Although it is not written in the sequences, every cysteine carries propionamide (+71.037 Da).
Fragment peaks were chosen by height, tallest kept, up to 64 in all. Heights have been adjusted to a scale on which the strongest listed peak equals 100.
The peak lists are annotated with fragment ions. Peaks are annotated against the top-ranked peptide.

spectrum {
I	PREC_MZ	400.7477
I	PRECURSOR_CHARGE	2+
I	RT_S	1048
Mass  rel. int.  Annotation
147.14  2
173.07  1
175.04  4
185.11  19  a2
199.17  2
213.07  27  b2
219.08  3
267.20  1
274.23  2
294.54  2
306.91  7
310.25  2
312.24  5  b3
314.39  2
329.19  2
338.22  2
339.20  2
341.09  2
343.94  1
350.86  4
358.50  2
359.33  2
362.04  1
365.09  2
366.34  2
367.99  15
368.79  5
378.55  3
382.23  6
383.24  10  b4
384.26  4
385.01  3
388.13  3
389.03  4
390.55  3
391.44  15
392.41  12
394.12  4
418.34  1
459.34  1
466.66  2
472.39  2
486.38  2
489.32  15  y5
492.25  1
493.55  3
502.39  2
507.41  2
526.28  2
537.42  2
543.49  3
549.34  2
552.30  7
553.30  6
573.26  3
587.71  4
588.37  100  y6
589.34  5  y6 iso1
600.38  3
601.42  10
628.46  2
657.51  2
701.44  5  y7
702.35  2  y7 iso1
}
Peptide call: VIVAEAAK
Confidence in the match: 98%
Elemental formula: C36H65N9O11
Calculated mass: 799.4804 Da
Precursor mass error: +0.6 ppm
Intensity explained: 50%
Residues whose order the peaks leave open: E5-K8

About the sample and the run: Recorded for this sample: run type: fraction series; organism: Methanosaeta and Candidatus Velamenicoccus archaeovorus (enrichment culture); material: cells; medium: methanogenic medium with limonene as carbon source; extract: 10 000 S pellet (10kS cells); fraction: gel slice 04. Proteolysis: trypsin. Instrument used: LTQ Orbitrap Velos. Fragmentation used: CID. Expect fragment mass errors of up to 0.5 m/z.